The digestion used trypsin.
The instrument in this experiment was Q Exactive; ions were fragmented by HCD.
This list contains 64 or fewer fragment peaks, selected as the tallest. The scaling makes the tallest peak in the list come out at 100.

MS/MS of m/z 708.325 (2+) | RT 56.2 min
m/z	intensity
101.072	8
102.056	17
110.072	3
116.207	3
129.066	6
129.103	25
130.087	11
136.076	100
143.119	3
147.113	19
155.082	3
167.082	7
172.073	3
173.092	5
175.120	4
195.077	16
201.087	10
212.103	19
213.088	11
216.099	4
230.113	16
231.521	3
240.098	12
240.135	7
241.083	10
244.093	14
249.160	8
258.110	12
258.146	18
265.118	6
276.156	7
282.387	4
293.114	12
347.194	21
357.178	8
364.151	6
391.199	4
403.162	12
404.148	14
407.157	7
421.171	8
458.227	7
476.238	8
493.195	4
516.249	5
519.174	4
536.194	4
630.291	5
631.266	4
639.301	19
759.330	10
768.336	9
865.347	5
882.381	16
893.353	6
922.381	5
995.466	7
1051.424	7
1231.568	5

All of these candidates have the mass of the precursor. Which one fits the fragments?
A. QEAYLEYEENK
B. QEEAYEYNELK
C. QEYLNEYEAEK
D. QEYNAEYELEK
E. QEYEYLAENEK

Choice C, QEYLNEYEAEK.

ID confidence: confident, 99%
Peak annotations: a1 101.072, Imm-E 102.056, y1-H2O 129.103, y1-NH3 130.087, Imm-Y 136.076, y1 147.113, internal-EA-CO 173.092, internal-EA 201.087, internal-NE-CO 216.099, a2 230.113, b2-H2O 240.098, b2-NH3 241.083, internal-NE 244.093, b2 258.110, y2-H2O 258.146, internal-EY-CO 265.118, y2 276.156, internal-EY 293.114, y3 347.194, internal-LNE 357.178, internal-YEA 364.151, internal-YLN 391.199, b3-H2O 403.162, b3-NH3 404.148, internal-NEY 407.157, b3 421.171, y4-H2O 458.227, y4 476.238, internal-EYEA 493.195, b4-H2O 516.249, b5-H2O 630.291, b5-NH3 631.266, y5 639.301, b6-H2O 759.330, y6 768.336, y7-NH3 865.347, y7 882.381, b7-H2O 922.381, y8 995.466, b8-H2O 1051.424